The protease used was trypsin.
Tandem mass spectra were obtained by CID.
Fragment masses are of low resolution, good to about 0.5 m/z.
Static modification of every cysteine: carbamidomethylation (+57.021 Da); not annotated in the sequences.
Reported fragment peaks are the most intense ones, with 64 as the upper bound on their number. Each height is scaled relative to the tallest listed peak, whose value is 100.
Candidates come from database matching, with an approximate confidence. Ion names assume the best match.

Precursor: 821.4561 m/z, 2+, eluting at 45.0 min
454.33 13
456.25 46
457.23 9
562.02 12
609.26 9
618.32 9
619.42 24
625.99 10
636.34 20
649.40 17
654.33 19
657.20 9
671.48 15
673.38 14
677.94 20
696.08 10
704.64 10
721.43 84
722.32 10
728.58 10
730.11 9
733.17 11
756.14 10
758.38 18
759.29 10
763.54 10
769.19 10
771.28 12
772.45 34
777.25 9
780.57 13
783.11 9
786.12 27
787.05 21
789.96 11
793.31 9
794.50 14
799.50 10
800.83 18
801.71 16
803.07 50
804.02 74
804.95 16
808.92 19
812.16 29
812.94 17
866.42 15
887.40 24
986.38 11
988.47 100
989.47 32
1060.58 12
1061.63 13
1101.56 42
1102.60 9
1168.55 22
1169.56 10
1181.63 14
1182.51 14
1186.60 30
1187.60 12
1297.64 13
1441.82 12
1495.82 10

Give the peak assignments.
mz,ion
456.25,y(4)
671.48,y(6)
758.38,y(7)
887.40,y(8)
988.47,y(9)
1101.56,y(10)
1297.64,y(12)
649.40,y(12)^2+
677.94,y(13)^2+
1441.82,y(14)
721.43,y(14)^2+
654.33,b(7)
1186.60,b(12)
1495.82,b(15)
636.34,b(7)-18
866.42,b(9)-18
1168.55,b(12)-18
457.23,y(4) iso1
759.29,y(7) iso1
989.47,y(9) iso1
1102.60,y(10) iso1
1187.60,b(12) iso1

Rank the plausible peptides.
#1 TVSGPVITESSQPIVK (high, 99%)

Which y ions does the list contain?
y4, y6, y7, y8, y9, y10, y12, y13 and y14.

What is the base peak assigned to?
Peak at m/z 988.47, assigned y(9): the last 9 residues (TESSQPIVK), charge 1+.

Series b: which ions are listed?
b7, b12 and b15.